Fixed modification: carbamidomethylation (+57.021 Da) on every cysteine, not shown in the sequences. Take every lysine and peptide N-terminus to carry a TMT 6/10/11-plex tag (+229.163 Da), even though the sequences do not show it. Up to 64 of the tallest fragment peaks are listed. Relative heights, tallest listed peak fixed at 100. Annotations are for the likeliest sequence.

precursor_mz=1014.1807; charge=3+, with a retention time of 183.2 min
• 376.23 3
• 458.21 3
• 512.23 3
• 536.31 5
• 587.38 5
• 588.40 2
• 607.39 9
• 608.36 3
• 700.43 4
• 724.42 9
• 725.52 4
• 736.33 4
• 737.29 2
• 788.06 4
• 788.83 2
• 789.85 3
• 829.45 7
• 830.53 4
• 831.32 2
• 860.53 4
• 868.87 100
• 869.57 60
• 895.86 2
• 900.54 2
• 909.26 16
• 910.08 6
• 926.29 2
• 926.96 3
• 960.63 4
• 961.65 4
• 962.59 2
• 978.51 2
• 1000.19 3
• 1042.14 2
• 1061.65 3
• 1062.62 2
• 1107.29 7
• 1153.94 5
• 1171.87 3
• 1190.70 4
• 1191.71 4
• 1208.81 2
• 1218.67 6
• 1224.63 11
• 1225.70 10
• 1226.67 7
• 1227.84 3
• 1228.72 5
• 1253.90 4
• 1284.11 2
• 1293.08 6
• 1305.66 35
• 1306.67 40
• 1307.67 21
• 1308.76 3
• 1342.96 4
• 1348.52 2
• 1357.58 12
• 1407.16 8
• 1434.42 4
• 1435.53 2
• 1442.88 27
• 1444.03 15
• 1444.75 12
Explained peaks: 376.23 is y1, 536.31 is y2, 607.39 is y3, 736.33 is y4, 1224.63 is y8, 868.87 is y12++, 458.21 is b2, 587.38 is b3, 700.43 is b4, 829.45 is b5, 960.63 is b6, 1061.65 is b7, 1190.70 is b8, 1305.66 is b9, 788.06 is b11++, 909.26 is b13++, 588.40 is b3 13C, 608.36 is y3 13C, 830.53 is b5 13C, 1191.71 is b8 13C, 1225.70 is y8 13C
Proposed peptide: VEELEMTEDIRLEPDLYEACK - confident, 99%
Monoisotopic mass: 3039.5186 Da
Precursor error: +0.5 ppm
Bonds covered: 14 of 20
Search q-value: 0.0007
Protein: Golgi apparatus protein 1 (GLG1, Q92896)
Measured neutral mass: 3039.520 Da
Residues the ladder does not order: V1-E2, I10-R11, L12-E13, P14-Y17

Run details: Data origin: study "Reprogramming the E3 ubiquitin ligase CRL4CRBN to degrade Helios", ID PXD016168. Species: Homo sapiens. Sample details: run type: fraction series; strain: Jurkat; material: cells; health: T-cell acute lymphoblastic leukemia cell line; time: 4 hours; tmt channels: vehicle (DMSO) x3, ALV1 1 µM, ALV2 1 µM; fraction: 24. For digestion, trypsin was used. Acquired on Orbitrap Fusion Lumos with CID. Fragment masses are of low resolution, good to about 0.5 m/z.